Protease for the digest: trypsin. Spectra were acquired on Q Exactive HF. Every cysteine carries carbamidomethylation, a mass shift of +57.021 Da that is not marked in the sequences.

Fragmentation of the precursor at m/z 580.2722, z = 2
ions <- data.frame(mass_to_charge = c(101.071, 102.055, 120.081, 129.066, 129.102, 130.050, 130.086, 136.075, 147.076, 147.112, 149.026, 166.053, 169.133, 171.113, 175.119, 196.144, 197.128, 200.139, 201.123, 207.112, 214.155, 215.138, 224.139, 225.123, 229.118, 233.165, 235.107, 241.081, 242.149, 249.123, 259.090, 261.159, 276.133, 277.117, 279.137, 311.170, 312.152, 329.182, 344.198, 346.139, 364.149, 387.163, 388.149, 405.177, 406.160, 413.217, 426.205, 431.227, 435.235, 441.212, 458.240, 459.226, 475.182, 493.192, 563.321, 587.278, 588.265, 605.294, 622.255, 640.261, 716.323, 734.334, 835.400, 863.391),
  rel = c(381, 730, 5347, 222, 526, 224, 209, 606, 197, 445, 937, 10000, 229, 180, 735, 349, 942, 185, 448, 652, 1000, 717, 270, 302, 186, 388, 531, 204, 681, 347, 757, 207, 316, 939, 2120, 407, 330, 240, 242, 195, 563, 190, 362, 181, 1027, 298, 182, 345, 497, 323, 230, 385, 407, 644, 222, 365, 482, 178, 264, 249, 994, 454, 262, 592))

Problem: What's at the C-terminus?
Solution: Methionine, M.

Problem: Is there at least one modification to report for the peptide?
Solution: Yes - oxidation on M9.

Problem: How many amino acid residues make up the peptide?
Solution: The peptide is 9 residues long.

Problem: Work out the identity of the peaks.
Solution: y1 (166.05) | imm. F (120.08) | y2 (279.14) | internal FEE (406.16) | a2 (214.16) | b6-H2O (716.32) | internal FE (277.12) | internal EE (259.09) | imm. E (102.06) | y2-CH4SO (215.14) | b2 (242.15) | internal SF-CO (207.11) | internal SFEE (493.19) | b7-H2O (863.39) | internal SFE (364.15) | internal SF (235.11) | b5-NH3 (588.27) | b6 (734.33) | internal LS (201.12) | b3-H2O (311.17) | internal FI-CO (233.17) | b4-NH3 (459.23) | a1 (101.07) | b5-H2O (587.28) | internal FEE-H2O (388.15) | internal FE-CO (249.12) | b3-NH3 (312.15) | b2-NH3 (225.12) | b2-H2O (224.14) | b3 (329.18) | b4-H2O (458.24) | internal FI (261.16) | internal EE-H2O (241.08) | internal SFE-H2O (346.14) | y3 (426.21) | b5 (605.29)

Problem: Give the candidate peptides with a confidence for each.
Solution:
#1 QLSFEEFIM(+15.99) 99%

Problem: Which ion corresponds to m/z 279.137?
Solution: That peak, m/z 279.137, is y2: the last 2 residues (IM), charge 1+.

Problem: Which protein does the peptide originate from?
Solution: Protein S100-A9 (S100A9, P06702), residues 73 to 81.

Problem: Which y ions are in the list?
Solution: y1, y2 and y3.

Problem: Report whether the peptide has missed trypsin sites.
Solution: No, none.